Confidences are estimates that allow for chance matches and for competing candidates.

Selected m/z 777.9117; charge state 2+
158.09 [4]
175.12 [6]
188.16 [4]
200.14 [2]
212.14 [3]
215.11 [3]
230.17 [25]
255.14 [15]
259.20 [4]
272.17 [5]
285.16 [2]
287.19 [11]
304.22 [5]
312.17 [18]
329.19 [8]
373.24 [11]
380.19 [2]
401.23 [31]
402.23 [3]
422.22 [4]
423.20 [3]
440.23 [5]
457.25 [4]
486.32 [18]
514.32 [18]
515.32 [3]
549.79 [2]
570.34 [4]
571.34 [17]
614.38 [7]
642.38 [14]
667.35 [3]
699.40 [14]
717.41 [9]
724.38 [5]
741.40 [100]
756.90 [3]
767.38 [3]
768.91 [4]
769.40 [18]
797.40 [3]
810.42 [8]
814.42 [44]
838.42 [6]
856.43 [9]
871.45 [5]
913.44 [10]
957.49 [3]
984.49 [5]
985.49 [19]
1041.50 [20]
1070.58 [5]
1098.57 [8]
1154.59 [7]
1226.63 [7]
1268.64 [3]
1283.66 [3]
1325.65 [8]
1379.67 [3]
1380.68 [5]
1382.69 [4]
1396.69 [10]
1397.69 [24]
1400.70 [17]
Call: [+229.1629]-GGGLGQGVQDGAGPR - 70%; [+229.1629]-GGGLGQGVQGDAGPR - 5%
The order of two neighbouring residues is in doubt.
Observed mass: 1553.809 Da
Ion assignments for the first candidate:
* 158.09 = y1-NH3
* 175.12 = y1
* 230.17 = cleaved tag
* 255.14 = y2-NH3
* 259.20 = a1
* 272.17 = y2
* 285.16 = internal QGV
* 287.19 = b1
* 312.17 = y3-NH3
* 329.19 = y3
* 373.24 = a3
* 401.23 = b3
* 440.23 = y5-NH3
* 457.25 = y5
* 486.32 = a4
* 514.32 = b4
* 571.34 = b5
* 699.40 = b6
* 768.91 = prec-H2O 2+
* 769.40 = prec-NH3 2+
* 838.42 = y9-H2O
* 856.43 = y9
* 984.49 = y10
* 1041.50 = y11
* 1070.58 = a10
* 1098.57 = b10
* 1154.59 = y12
* 1226.63 = b12
* 1268.64 = y14
* 1283.66 = b13

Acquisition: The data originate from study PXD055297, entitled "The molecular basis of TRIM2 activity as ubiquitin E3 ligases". Organisms in this study: Homo sapiens and Mus musculus. Sample details: method: TMT isobaric labelling, high pH reversed-phase fractionation, nanoLC-MS/MS DDA; fraction: fraction 7. The peptides result from digestion with trypsin. Fragmentation used: HCD.